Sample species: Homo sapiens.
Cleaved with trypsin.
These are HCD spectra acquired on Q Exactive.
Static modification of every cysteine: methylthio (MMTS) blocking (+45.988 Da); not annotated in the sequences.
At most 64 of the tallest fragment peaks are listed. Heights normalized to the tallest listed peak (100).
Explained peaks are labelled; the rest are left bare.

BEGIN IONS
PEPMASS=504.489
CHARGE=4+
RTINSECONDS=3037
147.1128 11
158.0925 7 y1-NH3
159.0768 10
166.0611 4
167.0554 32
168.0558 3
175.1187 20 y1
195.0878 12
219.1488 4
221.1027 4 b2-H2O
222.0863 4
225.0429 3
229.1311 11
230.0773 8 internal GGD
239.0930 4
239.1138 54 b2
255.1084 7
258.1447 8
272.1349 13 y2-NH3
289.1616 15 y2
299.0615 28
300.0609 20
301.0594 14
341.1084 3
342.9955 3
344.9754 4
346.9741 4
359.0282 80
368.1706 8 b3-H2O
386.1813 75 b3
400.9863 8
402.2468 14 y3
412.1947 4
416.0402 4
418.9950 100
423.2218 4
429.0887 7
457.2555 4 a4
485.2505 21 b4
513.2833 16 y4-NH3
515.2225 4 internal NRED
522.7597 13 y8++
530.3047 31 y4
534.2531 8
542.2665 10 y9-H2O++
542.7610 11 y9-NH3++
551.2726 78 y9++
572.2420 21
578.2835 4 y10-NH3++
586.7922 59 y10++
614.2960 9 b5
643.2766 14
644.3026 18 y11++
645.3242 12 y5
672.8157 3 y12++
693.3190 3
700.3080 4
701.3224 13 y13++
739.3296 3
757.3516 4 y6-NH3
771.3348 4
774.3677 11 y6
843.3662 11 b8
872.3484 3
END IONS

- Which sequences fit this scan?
  THFVEGGDAGNREDQINR - 99%

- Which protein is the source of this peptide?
  Large ribosomal subunit protein uL30 (RPL7, P18124), residues 225 to 242.

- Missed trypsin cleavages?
  1, after R12.